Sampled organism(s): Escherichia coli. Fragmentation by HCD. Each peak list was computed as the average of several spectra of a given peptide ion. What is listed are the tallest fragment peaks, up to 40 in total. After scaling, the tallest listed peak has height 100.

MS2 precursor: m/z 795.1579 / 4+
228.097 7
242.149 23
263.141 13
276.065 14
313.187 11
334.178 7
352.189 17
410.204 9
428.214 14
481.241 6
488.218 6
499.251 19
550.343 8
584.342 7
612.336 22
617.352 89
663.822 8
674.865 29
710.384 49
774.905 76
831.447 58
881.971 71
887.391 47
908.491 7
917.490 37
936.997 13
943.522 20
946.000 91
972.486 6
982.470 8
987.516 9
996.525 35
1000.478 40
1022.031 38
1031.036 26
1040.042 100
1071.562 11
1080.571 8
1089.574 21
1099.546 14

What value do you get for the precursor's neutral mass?
3176.602 Da; that is (m/z − 1.00728) times 4.

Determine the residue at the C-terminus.
The residue is arginine (R).

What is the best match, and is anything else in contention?
AGLADAIC(cam)DLVSTGATLEAN(deam)GLREVEVIYR 0.99

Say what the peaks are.
b3 242.149, int. C(cam)D 276.065, b4 313.187, b5-H2O 410.204, b5 428.214, b6-H2O 481.241, int. C(cam)DLV 488.218, b6 499.251, a7 584.342, b7 612.336, y10²⁺ 617.352, y11²⁺ 674.865, y12²⁺ 710.384, y13²⁺ 774.905, y14²⁺ 831.447, y15²⁺ 881.971, b9 887.391, y16-H2O²⁺ 908.491, y16²⁺ 917.490, y17-H2O²⁺ 936.997, y17²⁺ 946.000, a10 972.486, b10-H2O 982.470, y18-H2O²⁺ 987.516, y18²⁺ 996.525, b10 1000.478, y19-H2O²⁺ 1031.036, y19²⁺ 1040.042, a11 1071.562, y20-H2O²⁺ 1080.571, y20²⁺ 1089.574, b11 1099.546

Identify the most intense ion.
m/z 1040.042 is labelled y19²⁺, which refers to the last 19 residues (STGATLEANGLREVEVIYR), charge 2+.

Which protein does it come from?
ATP phosphoribosyltransferase (hisG, P60757), residues 161 to 190.

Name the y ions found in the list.
y10, y11, y12, y13, y14, y15, y16, y17, y18, y19 and y20.